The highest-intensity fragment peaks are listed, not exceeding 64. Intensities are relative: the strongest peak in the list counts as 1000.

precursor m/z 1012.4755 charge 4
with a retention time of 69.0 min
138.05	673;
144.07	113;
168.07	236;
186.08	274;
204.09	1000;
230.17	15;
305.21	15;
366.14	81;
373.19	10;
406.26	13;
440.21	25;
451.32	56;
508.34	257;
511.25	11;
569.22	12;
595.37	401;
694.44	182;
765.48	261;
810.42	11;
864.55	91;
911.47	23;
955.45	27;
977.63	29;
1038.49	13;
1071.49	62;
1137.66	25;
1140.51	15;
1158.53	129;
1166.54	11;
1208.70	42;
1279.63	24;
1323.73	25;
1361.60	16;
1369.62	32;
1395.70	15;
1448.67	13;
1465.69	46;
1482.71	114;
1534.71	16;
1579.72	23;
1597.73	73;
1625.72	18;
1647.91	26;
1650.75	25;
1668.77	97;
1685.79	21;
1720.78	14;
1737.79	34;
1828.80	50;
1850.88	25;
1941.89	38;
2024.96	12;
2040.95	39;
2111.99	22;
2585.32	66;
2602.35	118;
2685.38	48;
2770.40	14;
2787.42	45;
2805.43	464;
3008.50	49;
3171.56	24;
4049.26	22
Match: [TMTpro]-TNSTC[Carbamidomethyl]SPNLDAC[Carbamidomethyl]LVAVSGK[TMTpro] with an N-glycan of about 1445 Da, composition not settled (high)
Measured neutral mass: 4045.873 Da
Assignments: {"y1": 451.32, "y2": 508.34, "y3": 595.37, "y4": 694.44, "y5": 765.48, "y6": 864.55, "y7": 977.63, "y8": 1137.66, "y9": 1208.70, "y10": 1323.73, "y13": 1647.91, "b1": 406.26, "b6": 955.45, "b8": 1166.54, "b9": 1279.63, "b11": 1465.69, "b12": 1625.72, "b11-NH3": 1448.67, "a12": 1597.73, "HexNAc fragment oxonium": 138.05, "HexNAc fragment oxonium": 144.07, "HexNAc-2H2O oxonium": 168.07, "HexNAc-H2O oxonium": 186.08, "HexNAc oxonium": 204.09, "HexHexNAc oxonium": 366.14, "Y0": 2602.35, "Y1": 2805.43, "Y2": 3008.50, "int. C[Carbamidomethyl]LV": 373.19, "int. PNLD": 440.21, "int. PNLDA": 511.25, "intact tag": 305.21}

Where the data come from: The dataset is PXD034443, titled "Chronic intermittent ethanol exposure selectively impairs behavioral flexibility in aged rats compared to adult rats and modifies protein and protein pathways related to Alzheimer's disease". Derived from Rattus norvegicus. Sample details: material: hippocampus; time: aged (70 weeks old at start); tmt mix: ethanol gavage and water gavage rats; fraction: 1. Protease: trypsin. Instrument | Q Exactive HF.